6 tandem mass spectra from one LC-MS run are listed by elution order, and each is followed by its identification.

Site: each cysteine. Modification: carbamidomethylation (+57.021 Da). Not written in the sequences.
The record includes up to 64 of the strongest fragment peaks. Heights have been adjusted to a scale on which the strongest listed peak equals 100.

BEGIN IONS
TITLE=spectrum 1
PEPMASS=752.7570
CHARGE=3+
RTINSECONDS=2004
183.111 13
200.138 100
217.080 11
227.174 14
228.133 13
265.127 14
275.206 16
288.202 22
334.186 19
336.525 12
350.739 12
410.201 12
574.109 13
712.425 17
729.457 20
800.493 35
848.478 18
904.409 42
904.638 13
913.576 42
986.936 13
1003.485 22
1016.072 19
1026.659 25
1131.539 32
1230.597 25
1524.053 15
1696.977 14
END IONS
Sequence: NLPVHPDTQEVLLANQVLKK, probable, 90%
Marked peaks:
mz,ion
275.206,y2
729.457,y6
800.493,y7
913.576,y8
1026.659,y9
848.478,y15++
228.133,b2
1131.539,b10
1230.597,b11
712.425,y6-NH3
200.138,a2
217.080,int DT
227.174,int LL
334.186,int PVH

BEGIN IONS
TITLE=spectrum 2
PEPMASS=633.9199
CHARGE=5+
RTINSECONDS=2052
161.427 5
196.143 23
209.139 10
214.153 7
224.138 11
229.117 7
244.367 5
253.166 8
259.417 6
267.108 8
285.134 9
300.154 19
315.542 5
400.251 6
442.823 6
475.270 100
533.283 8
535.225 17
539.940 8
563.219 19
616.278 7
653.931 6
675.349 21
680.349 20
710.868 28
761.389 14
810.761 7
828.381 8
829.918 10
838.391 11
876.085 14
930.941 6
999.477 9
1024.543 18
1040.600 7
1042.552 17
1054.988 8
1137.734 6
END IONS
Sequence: KLDAILFTHEHSDHTAGLDDIRPFNFR, probable, 90%
Marked peaks:
mz,ion
680.349,y5
475.270,y7++
675.349,y11++
710.868,y12++
761.389,y13++
829.918,y14++
930.941,y16++
999.477,y17++
1054.988,y18-H2O++
229.117,int LD
267.108,int HE
300.154,int LDA

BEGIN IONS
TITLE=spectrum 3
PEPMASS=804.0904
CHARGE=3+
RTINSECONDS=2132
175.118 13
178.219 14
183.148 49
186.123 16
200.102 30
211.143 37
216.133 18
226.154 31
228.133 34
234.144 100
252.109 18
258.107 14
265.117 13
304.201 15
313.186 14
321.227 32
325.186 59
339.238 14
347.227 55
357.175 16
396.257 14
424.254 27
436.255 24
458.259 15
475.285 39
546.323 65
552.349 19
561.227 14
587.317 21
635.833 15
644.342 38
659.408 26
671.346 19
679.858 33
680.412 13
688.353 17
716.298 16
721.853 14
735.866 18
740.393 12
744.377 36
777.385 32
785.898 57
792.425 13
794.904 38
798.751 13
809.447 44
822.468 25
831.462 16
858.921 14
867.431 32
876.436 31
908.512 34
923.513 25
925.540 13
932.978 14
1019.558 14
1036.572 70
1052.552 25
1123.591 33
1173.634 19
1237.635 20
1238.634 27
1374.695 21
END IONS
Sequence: KPLNVQEVQHNAETYIAQLSK, secure, 99%
Marked peaks:
mz,ion
234.144,y2
347.227,y3
475.285,y4
546.323,y5
659.408,y6
822.468,y7
923.513,y8
1052.552,y9
1123.591,y10
1237.635,y11
1374.695,y12
226.154,b2
339.238,b3
552.349,b5
680.412,b6
809.447,b7
908.512,b8
1036.572,b9
1173.634,b10
587.317,b10++
644.342,b11++
679.858,b12++
744.377,b13++
794.904,b14++
876.436,b15++
932.978,b16++
216.133,y2-H2O
458.259,y4-NH3
321.227,b3-H2O
436.255,b4-NH3
792.425,b7-NH3
1019.558,b9-NH3
635.833,b11-NH3++
671.346,b12-NH3++
735.866,b13-NH3++
785.898,b14-H2O++
867.431,b15-H2O++
183.148,int PL-CO
200.102,int AQ
211.143,int PL
228.133,int LN
252.109,int HN
258.107,int QE
265.117,int TY
313.186,int IAQ
325.186,int PLN
357.175,int VQE
424.254,int PLNV
1238.634,y11 isotope

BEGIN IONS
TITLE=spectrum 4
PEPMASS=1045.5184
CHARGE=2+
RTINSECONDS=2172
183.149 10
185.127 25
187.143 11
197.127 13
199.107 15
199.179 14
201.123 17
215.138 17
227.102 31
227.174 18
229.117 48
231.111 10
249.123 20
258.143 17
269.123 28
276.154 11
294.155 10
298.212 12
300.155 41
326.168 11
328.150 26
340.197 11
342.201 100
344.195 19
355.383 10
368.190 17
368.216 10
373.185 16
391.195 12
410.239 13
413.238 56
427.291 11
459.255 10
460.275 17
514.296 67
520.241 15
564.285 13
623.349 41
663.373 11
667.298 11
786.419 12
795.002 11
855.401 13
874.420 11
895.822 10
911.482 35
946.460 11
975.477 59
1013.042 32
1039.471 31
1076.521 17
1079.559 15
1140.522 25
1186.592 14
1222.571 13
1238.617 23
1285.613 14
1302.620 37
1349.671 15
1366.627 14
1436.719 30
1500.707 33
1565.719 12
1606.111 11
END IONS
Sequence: IDILAPTPETPSM(ox)TM(ox)ALEK, probable, 85%
Marked peaks:
mz,ion
276.154,y2
460.275,y4
1039.471,y9
520.241,y9++
1140.522,y10
1366.627,y12
229.117,b2
342.201,b3
258.143,y2-H2O
975.477,y9-CH4SO
1076.521,y10-CH4SO
1302.620,y12-CH4SO
201.123,a2
298.212,int ILA
328.150,int TPE
413.238,int DILA

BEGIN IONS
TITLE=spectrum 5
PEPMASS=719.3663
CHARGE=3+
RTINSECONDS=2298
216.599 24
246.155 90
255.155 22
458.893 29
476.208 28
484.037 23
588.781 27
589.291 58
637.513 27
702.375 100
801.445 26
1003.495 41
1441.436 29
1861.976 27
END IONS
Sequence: KHNFAIVDEVDSVLIDDAR, probable, 90%
Marked peaks:
mz,ion
246.155,y2
476.208,y4
589.291,y5
702.375,y6
801.445,y7
1003.495,y9

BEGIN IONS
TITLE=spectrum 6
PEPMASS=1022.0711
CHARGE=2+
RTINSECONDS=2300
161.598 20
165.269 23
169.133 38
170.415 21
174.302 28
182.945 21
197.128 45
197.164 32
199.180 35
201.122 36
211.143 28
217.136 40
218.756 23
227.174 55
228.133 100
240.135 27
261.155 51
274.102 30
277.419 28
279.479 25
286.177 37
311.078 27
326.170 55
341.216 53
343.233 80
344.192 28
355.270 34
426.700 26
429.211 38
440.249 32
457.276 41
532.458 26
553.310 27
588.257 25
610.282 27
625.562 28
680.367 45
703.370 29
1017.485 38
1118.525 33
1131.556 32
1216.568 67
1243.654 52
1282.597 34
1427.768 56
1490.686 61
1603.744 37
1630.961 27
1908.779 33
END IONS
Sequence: KILNFAIILSEENTNPVK, probable, 90%
Marked peaks:
mz,ion
343.233,y3
457.276,y4
1017.485,y9
1243.654,y11
1427.768,y13
355.270,b3
440.249,y4-NH3

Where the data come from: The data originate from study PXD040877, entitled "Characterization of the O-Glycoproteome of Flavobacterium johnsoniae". The sample is from Flavobacterium johnsoniae UW101. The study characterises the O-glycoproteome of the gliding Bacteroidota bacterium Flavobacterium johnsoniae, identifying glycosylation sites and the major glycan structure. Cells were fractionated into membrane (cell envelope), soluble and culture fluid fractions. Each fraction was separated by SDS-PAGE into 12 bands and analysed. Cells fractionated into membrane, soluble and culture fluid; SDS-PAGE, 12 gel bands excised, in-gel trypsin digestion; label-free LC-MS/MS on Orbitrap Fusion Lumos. Sample conditions: strain: UW101; material: soluble fraction; extract: SDS-PAGE gel bands, trypsin digest. The protease used was trypsin. MS instrument: Orbitrap Fusion Lumos.